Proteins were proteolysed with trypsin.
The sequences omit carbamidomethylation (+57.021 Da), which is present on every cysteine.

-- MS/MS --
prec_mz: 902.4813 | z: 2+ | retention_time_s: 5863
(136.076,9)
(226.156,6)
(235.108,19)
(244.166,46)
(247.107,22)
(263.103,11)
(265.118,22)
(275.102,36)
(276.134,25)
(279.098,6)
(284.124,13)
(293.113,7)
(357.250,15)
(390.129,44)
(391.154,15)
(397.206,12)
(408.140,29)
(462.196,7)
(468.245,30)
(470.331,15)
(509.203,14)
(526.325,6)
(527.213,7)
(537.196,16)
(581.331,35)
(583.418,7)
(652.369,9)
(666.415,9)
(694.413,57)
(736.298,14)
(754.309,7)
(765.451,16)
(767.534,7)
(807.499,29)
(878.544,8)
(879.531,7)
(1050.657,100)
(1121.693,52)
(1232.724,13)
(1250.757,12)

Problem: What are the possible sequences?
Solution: EYDFQAPADLAILLPK [99%]

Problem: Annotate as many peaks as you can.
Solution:
Imm-Y	136.076
y2-H2O	226.156
int. DF-CO	235.108
y2	244.166
int. DF	263.103
a2	265.118
b2-H2O	275.102
int. FQ	276.134
int. YD	279.098
int. PAD	284.124
b2	293.113
y3	357.250
b3-H2O	390.129
int. PADL	397.206
b3	408.140
int. DFQA	462.196
int. PADLA	468.245
y4	470.331
b4-H2O	537.196
int. PADLAI	581.331
y5	583.418
b6-H2O	736.298
b6	754.309
y7	767.534
y10	1050.657
y11	1121.693
y12-NH3	1232.724

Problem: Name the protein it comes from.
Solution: Clustered mitochondria protein homolog (CLU1, A0A8S8ZTN5), residues 110 to 125.

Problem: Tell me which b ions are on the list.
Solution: b2, b3 and b6.

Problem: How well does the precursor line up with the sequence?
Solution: Referenced to the computed m/z of 902.4800, the error is +1.4 ppm.